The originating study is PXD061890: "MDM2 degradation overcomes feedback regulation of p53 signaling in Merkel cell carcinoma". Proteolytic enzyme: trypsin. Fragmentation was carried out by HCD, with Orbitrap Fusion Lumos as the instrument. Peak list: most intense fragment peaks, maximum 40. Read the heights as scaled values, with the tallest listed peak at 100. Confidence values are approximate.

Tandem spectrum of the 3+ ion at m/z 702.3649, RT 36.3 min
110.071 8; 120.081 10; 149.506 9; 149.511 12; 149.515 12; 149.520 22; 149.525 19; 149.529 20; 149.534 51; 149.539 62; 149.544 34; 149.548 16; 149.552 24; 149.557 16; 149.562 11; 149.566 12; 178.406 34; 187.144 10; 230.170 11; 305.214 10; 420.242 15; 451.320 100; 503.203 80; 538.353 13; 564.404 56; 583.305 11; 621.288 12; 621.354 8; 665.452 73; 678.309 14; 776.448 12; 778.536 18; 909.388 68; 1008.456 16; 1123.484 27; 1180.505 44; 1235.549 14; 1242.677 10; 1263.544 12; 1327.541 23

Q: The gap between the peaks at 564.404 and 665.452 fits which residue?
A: The gap equals 101.048 and corresponds to threonine (T), which has a residue mass of 101.048.

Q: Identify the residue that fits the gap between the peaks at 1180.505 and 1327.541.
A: Delta = 147.036; match: methionine (M) with oxidation (residue mass 147.035).

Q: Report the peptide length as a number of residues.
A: Peptide length = 16 residues.

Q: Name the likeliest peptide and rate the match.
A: [+42.0106]-SC[+57.0215]GRPPPDVDGM[+15.9949]ITLK[+304.2071] (99%)

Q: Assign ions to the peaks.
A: y1 at 451.320, b4 at 503.203, y3 at 665.452, b8 at 909.388, y2 at 564.404, b11 at 1180.505, b10 at 1123.484, b12 at 1327.541, y4 at 778.536, b9 at 1008.456, b12-CH4SO at 1263.544, internal PPPDVD at 621.288, cleaved tag at 305.214

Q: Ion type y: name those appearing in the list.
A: y1, y2, y3 and y4.